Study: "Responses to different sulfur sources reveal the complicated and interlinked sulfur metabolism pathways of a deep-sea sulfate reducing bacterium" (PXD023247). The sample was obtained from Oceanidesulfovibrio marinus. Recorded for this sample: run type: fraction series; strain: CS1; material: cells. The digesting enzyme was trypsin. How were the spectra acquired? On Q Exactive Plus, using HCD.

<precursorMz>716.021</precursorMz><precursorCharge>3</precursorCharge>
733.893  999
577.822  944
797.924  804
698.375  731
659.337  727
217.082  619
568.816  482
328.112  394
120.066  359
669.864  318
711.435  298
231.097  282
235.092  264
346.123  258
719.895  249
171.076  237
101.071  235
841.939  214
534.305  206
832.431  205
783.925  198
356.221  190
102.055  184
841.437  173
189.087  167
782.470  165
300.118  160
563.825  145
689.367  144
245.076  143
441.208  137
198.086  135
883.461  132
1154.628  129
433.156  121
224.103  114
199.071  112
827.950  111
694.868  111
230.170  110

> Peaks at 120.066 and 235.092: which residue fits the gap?
Subtraction gives 115.026, which matches the residue mass of aspartate (D) (115.027).

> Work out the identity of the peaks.
y1	120.066
y2	235.092
b4	711.435
b4++	356.221
b5	782.470
b8++	534.305
b9	1154.628
b9++	577.822
b11++	669.864
b12++	698.375
b13++	733.893
b14++	797.924
b15++	841.437
y1-H2O	102.055
y2-H2O	217.082
y3-H2O	346.123
b9-H2O++	568.816
b12-H2O++	689.367
b15-H2O++	832.431
internal ST-H2O	171.076
internal ST	189.087
internal TE	231.097
internal ED	245.076
internal STED	433.156
internal PSGAQ	441.208
immonium Q	101.071
intact tag	230.170
b15++ isotope	841.939

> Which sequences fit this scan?
[TMT6plex]-RLPDAPSTSPSGAQSTEDT, probability 99%